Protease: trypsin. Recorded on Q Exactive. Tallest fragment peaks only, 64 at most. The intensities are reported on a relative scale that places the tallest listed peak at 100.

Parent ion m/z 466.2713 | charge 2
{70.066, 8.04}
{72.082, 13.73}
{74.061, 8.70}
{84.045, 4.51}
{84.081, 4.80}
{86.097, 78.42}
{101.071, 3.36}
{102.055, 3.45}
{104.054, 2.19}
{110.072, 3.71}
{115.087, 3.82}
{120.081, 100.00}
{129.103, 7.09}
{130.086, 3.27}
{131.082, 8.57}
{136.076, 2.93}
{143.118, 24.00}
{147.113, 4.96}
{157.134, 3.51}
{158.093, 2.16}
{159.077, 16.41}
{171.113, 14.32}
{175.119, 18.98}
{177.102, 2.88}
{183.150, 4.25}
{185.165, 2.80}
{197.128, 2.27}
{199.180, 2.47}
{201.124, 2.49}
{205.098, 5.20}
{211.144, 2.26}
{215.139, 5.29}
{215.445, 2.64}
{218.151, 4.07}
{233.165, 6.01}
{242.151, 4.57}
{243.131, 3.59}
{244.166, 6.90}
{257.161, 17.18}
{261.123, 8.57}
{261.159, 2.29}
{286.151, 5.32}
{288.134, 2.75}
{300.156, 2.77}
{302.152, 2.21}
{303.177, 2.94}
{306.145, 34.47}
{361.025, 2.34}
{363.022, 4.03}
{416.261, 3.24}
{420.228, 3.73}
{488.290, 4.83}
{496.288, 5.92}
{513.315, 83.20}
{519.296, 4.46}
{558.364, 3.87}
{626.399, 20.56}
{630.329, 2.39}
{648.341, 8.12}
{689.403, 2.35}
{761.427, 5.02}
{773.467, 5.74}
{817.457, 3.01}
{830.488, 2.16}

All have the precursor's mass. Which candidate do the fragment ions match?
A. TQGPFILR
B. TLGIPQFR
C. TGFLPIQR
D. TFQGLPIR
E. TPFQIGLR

C fits best. The b and y ion matches total 2 for A, 3 for B, 10 for C, 2 for D and 2 for E.

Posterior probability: 99%
What each peak is: 70.066 imm P, 74.061 a1, 84.045 imm Q-NH3, 86.097 imm L/I, 101.071 imm Q, 120.081 imm F, 131.082 a2, 158.093 y1-NH3, 159.077 b2, 175.119 y1, 177.102 int(GF-CO), 183.150 int(LP-CO), 205.098 int(GF), 211.144 int(LP), 233.165 int(FL-CO), 257.161 y4^2, 261.159 int(FL), 286.151 y2-NH3, 288.134 b3-H2O, 303.177 y2, 306.145 b3, 416.261 y3, 496.288 y4-NH3, 513.315 y4, 626.399 y5, 773.467 y6, 830.488 y7
Probably mixed in: LGAMGLQLK, charge 2, m/z 465.78; its peaks: 147.113 y1, 171.113 b2, 242.151 b3, 558.364 y5, 689.403 y6, 817.457 y8